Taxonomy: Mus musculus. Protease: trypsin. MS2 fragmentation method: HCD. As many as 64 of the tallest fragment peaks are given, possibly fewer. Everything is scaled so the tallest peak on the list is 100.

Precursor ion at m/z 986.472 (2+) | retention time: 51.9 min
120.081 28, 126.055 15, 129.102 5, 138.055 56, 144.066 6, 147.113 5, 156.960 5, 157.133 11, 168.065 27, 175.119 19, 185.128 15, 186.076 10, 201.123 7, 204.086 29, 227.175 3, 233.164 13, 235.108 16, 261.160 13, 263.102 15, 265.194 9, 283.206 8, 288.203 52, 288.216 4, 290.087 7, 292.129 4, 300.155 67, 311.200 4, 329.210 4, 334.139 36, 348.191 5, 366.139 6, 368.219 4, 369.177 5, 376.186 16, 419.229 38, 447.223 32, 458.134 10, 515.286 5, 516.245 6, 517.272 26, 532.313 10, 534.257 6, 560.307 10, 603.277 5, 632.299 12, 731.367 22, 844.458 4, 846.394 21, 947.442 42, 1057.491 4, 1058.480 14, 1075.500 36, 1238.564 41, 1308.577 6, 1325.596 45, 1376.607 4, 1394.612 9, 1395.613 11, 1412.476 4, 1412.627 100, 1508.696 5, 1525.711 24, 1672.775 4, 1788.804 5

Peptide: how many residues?
A total of 17 residues.

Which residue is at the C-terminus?
Arginine, R.

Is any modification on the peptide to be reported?
No.

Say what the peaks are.
y1 175.119 | y2 288.203 | y4 517.272 | y5 632.299 | y6 731.367 | y7 846.394 | y8 947.442 | y9 1075.500 | y10 1238.564 | y11 1325.596 | y12 1412.627 | y13 1525.711 | y14 1672.775 | b2 185.128 | b3 300.155 | b4 447.223 | b5 560.307 | y9-H2O 1057.491 | y9-NH3 1058.480 | y11-NH3 1308.577 | y12-H2O 1394.612 | y13-NH3 1508.696 | a2 157.133 | a4 419.229 | a5 532.313 | int(LS) 201.123 | int(FL-CO) 233.164 | int(DF-CO) 235.108 | int(FL) 261.160 | int(DF) 263.102 | int(YQ) 292.129 | int(ADF) 334.139 | int(FLS) 348.191 | int(DFL) 376.186 | F immonium 120.081 | y12-H2O+i 1395.613

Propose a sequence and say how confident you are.
IADFLSSYQTDVDNDLR
Probability correct: 0.99

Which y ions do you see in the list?
y1, y2, y4, y5, y6, y7, y8, y9, y10, y11, y12, y13 and y14.

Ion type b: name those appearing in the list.
b2, b3, b4 and b5.

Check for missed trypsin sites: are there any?
No site was missed.

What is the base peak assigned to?
m/z 1412.627 represents y12, namely the last 12 residues (SSYQTDVDNDLR), charge 1+.